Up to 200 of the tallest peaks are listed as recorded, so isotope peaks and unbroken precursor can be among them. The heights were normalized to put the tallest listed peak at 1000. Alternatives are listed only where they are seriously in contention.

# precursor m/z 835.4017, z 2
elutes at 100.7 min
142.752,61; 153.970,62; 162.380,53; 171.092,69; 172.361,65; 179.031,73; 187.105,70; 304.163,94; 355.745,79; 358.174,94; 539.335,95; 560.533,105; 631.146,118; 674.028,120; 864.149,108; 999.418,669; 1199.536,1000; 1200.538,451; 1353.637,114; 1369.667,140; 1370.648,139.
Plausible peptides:
1. AGATGISISFC(cam)TAEER [fairly high, 90%]
Modified residues: carbamidomethylation on C11; Theoretical neutral mass: 1668.7777 Da; Intensity explained: 65%; Backbone bonds with an ion: 5 of 15; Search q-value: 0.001; Protein: DEAD-box ATP-dependent RNA helicase RhpA (rhlE, Q6MR64); Position in protein: 341-356; Organism: Bdellovibrio bacteriovorus; Stretches of unproven order: A1-T4, S7-I8, S9-E14, E15-R16
Explained peaks:
m/z 304.16: y2
m/z 999.42: y8
m/z 1199.54: y10
m/z 1369.67: y12
m/z 358.17: b5
m/z 1200.54: y10 M+1

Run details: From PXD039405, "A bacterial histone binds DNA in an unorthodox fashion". Sample details: organism: Bdellovibrio bacteriovorus; material: cells; extract: whole cell extract; method: Q Exactive, HCD, 120 min gradient. Proteins were subjected to digestion with trypsin. Fragmented using HCD.